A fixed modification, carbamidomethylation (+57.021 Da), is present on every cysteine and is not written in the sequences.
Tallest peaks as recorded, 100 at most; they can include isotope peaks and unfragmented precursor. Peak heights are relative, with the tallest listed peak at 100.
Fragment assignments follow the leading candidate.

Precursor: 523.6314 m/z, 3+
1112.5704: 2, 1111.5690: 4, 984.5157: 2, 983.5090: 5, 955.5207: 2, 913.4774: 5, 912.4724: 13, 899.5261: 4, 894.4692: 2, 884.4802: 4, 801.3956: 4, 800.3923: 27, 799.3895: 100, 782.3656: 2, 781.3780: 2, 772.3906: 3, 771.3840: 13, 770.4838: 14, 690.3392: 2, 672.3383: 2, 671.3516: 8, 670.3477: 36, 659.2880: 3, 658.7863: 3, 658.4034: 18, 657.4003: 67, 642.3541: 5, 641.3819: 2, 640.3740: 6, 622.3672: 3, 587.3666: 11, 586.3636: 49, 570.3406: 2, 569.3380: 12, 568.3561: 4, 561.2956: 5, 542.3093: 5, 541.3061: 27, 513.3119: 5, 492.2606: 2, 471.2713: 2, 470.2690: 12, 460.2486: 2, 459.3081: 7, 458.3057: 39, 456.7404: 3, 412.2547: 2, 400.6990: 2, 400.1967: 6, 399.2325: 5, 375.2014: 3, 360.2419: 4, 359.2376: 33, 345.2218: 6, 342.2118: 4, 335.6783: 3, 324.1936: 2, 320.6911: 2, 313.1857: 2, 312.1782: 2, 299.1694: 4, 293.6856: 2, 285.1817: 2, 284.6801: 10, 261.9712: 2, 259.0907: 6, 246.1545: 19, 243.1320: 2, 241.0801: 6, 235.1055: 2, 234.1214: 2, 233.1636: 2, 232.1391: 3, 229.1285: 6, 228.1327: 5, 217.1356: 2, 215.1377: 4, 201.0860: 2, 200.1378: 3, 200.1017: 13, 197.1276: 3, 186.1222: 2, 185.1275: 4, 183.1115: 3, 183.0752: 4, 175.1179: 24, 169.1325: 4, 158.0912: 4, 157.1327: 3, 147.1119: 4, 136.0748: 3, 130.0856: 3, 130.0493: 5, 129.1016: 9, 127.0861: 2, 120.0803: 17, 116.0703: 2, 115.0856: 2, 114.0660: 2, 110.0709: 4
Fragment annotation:
  127.0861 b2-NH3++
  157.1327 int IA-CO
  158.0912 y1-NH3+
  175.1179 y1+
  183.0752 int EA-H2O
  185.1275 int IA
  200.1017 int AQ
  200.1378 int QV-CO
  201.0860 int EA
  215.1377 int LE-CO
  228.1327 int QV
  229.1285 y2-NH3+
  241.0801 int EE-H2O
  243.1320 int LE
  246.1545 y2+
  259.0907 int EE
  293.6856 y5++
  299.1694 int AQV
  313.1857 int IAQ
  320.6911 y6-NH3++
  335.6783 b6++
  342.2118 y3-NH3+
  359.2376 y3+
  360.2419 y3+ iso1
  399.2325 b3+
  400.1967 b7++
  400.6990 b7++ iso1
  412.2547 int IAQV
  456.7404 b8++
  458.3057 y4+
  459.3081 y4+ iso1
  470.2690 b4+
  471.2713 b4+ iso1
  492.2606 b9++
  513.3119 a5+
  541.3061 b5+
  542.3093 b5+ iso1
  569.3380 y5-NH3+
  570.3406 y5-NH3+ iso1
  586.3636 y5+
  587.3666 y5+ iso1
  640.3740 y6-NH3+
  641.3819 y6-NH3+ iso1
  642.3541 a6+
  657.4003 y6+
  658.4034 y6+ iso1
  670.3477 b6+
  671.3516 b6+ iso1
  770.4838 y7+
  781.3780 b7-H2O+
  782.3656 b7-NH3+
  799.3895 b7+
  800.3923 b7+ iso1
  801.3956 b7+ iso2
  884.4802 a8+
  894.4692 b8-H2O+
  899.5261 y8+
  912.4724 b8+
  913.4774 b8+ iso1
  955.5207 a9+
  983.5090 b9+
  984.5157 b9+ iso1
  1111.5690 b10+
  1112.5704 b10+ iso1
Leading candidate: RLEAAEEIAQVLAR
ID confidence: near certain, 99%
Share of listed intensity explained: 83%; Bond coverage: 11 of 13; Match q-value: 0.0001; Measured neutral mass: 1567.872 Da; Order not fixed by the main ion series: R1-E3

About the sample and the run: The sample material stems from Trichoplax sp. H2. Experimental condition: material: whole animals. Protein digestion was performed with trypsin. Recorded with HCD fragmentation (instrument: Q Exactive).